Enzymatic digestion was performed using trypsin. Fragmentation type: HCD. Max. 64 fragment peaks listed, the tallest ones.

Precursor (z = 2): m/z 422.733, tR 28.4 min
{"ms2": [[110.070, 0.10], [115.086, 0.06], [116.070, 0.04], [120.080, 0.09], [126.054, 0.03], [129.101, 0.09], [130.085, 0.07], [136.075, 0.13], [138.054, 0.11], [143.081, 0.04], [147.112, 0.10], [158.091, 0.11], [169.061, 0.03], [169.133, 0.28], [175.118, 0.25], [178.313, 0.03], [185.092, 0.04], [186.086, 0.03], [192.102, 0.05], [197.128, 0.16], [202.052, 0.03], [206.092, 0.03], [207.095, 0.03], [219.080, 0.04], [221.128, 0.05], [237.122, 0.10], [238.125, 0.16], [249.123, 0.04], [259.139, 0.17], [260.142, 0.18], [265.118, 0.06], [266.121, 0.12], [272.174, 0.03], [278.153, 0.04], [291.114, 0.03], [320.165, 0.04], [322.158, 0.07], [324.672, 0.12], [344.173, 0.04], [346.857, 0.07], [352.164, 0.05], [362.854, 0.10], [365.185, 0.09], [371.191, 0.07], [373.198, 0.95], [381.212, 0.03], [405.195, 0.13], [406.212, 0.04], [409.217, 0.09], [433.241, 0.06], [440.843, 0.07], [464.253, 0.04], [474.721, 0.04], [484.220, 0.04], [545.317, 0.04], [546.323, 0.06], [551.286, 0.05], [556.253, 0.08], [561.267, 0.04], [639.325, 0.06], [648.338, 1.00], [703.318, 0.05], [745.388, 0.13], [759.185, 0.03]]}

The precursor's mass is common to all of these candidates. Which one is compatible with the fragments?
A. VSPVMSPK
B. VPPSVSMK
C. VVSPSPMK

Option: B; peptide: VPPSVSMK.

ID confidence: 99%
Peak labels: y(1)-H2O (129.101) | y(1)-NH3 (130.085) | y(1) (147.112) | a(2) (169.133) | int PS (185.092) | b(2) (197.128) | int SM (219.080) | y(2)-H2O (260.142) | y(2) (278.153) | y(6)++ (324.672) | y(3) (365.185) | int PSVS (371.191) | y(7)++ (373.198) | b(4) (381.212) | y(4) (464.253) | y(5) (551.286) | y(6) (648.338) | y(7) (745.388)